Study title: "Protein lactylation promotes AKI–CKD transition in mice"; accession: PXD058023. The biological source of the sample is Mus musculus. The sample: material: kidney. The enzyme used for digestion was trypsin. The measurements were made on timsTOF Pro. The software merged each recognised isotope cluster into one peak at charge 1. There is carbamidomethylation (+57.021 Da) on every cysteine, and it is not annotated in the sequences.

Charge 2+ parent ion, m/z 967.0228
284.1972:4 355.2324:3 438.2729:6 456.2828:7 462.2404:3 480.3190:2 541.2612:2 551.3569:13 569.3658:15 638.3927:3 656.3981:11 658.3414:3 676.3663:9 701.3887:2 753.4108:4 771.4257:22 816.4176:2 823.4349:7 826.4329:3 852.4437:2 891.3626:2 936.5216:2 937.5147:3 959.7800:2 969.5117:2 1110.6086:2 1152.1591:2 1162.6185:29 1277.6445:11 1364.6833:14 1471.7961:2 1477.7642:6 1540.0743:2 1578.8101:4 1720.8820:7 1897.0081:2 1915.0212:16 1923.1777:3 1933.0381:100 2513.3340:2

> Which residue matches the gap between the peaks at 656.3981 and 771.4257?
Measured gap 115.0276 versus residue mass 115.0269: a match to aspartate (D).

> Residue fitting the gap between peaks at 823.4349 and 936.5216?
Observed difference: 113.0867. Matching residue: leucine or isoleucine (L/I). Residue mass: 113.0841.

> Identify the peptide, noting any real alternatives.
* IVAATLSDPELFK[+86.0368]EWK (90%)

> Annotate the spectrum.
284.20 [b(3)] | 355.23 [b(4)] | 438.27 [b(5)-H2O] | 456.28 [b(5)] | 462.24 [y(3)] | 551.36 [b(6)-H2O] | 569.37 [b(6)] | 638.39 [b(7)-H2O] | 656.40 [b(7)] | 676.37 [y(4)] | 701.39 [internal PELFK[+86.0368]] | 753.41 [b(8)-H2O] | 771.43 [b(8)] | 816.42 [y(13)-H2O++] | 823.43 [y(5)] | 936.52 [y(6)] | 1110.61 [b(11)] | 1162.62 [y(8)] | 1277.64 [y(9)] | 1364.68 [y(10)] | 1471.80 [b(13)] | 1477.76 [y(11)] | 1578.81 [y(12)] | 1720.88 [y(14)] | 1933.04 [precursor]